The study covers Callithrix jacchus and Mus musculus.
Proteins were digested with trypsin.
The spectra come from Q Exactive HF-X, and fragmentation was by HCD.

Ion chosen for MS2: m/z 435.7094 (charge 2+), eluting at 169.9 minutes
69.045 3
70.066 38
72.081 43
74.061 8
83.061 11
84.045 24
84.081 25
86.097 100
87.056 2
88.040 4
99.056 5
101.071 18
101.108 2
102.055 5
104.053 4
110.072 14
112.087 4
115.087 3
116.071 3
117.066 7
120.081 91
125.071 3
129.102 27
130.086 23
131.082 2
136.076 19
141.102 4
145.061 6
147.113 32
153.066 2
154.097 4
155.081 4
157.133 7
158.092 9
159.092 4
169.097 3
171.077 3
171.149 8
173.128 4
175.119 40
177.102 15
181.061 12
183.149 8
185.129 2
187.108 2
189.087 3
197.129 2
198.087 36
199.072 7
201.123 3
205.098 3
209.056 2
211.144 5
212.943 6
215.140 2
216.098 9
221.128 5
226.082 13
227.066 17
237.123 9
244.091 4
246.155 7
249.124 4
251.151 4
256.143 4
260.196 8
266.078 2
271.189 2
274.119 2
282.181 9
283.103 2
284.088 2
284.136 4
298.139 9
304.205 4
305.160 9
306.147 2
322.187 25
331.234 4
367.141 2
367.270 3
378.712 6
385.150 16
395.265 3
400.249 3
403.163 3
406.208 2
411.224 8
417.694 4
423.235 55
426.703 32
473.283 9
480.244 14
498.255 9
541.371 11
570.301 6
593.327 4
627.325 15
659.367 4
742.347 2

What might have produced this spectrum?
QDGFTFR, 99%

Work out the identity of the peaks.
175.119,y1
322.187,y2
423.235,y3
570.301,y4
627.325,y5
742.347,y6
244.091,b2
158.092,y1-NH3
305.160,y2-NH3
406.208,y3-NH3
226.082,b2-H2O
227.066,b2-NH3
283.103,b3-H2O
284.088,b3-NH3
101.071,a1
216.098,a2
426.703,parent-H2O++
306.147,internal-GFT
74.061,imm. T
84.045,imm. Q-NH3
88.040,imm. D
112.087,imm. R-NH3
120.081,imm. F

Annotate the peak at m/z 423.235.
Ion: y3. m/z: 423.235. Corresponds to the last 3 residues (TFR), charge 1+.

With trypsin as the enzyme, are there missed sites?
No.